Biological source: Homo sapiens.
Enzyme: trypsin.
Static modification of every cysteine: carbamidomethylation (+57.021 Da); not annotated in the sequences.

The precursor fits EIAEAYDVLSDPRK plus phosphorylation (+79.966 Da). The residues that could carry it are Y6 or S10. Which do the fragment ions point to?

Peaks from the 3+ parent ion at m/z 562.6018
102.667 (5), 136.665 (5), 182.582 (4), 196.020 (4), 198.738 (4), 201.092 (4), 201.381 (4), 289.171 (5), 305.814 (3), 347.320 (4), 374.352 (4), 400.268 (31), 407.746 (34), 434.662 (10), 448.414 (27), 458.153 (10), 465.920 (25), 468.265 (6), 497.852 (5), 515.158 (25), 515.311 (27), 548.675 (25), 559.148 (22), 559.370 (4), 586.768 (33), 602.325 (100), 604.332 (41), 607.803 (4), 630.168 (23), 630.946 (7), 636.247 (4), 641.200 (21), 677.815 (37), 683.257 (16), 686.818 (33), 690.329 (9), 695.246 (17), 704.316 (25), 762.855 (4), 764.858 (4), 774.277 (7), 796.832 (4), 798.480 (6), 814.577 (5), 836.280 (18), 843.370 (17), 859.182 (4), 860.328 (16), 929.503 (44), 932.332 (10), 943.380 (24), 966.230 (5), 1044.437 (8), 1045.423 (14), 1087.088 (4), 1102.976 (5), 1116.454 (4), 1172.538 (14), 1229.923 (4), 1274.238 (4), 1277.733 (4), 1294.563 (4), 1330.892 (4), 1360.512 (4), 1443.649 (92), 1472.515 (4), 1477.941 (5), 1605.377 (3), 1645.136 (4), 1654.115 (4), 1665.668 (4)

The site turns out to be Y6: EIAEAY(ph)DVLSDPRK. There is a fit between y7^2+ at 407.746, y5 at 602.325 and y8 at 929.503 and Y6, and none between y7^2+ at 407.746, y5 at 602.325 and y8 at 929.503 and S10.

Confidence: 99%
Annotation: y3 (400.268) | y7^2+ (407.746) | internal-AEAY(ph) (515.158) | internal-EAY(ph)D (559.148) | y9^2+ (586.768) | y5 (602.325) | y11-H2O^2+ (677.815) | y11^2+ (686.818) | y8 (929.503) | y9 (1172.538) | y12 (1443.649)